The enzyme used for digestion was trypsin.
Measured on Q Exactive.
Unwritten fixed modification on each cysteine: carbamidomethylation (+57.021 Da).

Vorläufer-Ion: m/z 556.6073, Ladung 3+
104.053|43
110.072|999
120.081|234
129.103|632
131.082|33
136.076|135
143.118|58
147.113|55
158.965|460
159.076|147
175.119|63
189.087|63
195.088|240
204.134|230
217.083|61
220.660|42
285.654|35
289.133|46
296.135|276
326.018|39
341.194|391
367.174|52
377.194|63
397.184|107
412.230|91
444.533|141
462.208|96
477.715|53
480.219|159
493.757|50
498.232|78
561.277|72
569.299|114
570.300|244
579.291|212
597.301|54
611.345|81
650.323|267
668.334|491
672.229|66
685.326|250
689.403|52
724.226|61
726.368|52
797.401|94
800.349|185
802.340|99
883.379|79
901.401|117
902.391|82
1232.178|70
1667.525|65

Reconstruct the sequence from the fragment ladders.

The precursor at m/z 556.6073, charge 3+, has a neutral mass of 1666.800 Da.

The y series goes from the C-terminus, and its starting value is water plus a proton (19.018):
y1 147.113: +128.095 = K
y2 204.134: +57.021 = G
y3 341.194: +137.060 = H
y4 412.230: +71.036 = A
y6 570.300: +158.070 = a gap that could be A + S, or G + T
y7 685.326: +115.026 = D
y8 800.349: +115.023 = D
y9 901.401: +101.052 = T
Difference between MH+ and the last y ion: 766.41 = a gap that this step does not resolve

b-ion series, N-terminus onward, starting at 1.007 (a proton):
b2 159.076: +158.069 = a gap that could be A + S, or G + T
b3 296.135: +137.059 = H
b4 397.184: +101.049 = T
b5 498.232: +101.048 = T
b6 597.301: +99.069 = V
b7 668.334: +71.033 = A

From b 668.334, y 901.401 and the neutral mass: 99.08 = V

Partial sequence: [158.069 Da]HTTVAVTDD[158.070 Da]AHGK.

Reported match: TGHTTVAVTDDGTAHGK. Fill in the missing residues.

Gap 158.069 -> TG (158.069)
Gap 158.070 -> GT (158.069)
Calculated mass 1666.791 Da; observed 1666.800 Da.

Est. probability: 0.99
Fragment assignments:
H immonium	110.072
y(1)-H2O	129.103
b(7)	668.334
y(3)	341.194
b(3)	296.135
b(7)-H2O	650.323
y(7)	685.326
y(6)	570.300
GH internal	195.088
y(2)	204.134
b(6)-H2O	579.291
y(8)	800.349
b(5)-H2O	480.219
b(2)	159.076
y(9)	901.401
b(4)	397.184
y(4)	412.230
b(5)	498.232
TD-CO internal	189.087
TD internal	217.083
y(1)	147.113
b(6)	597.301
GTAH internal	367.174
y(6)²⁺	285.654
a(2)	131.082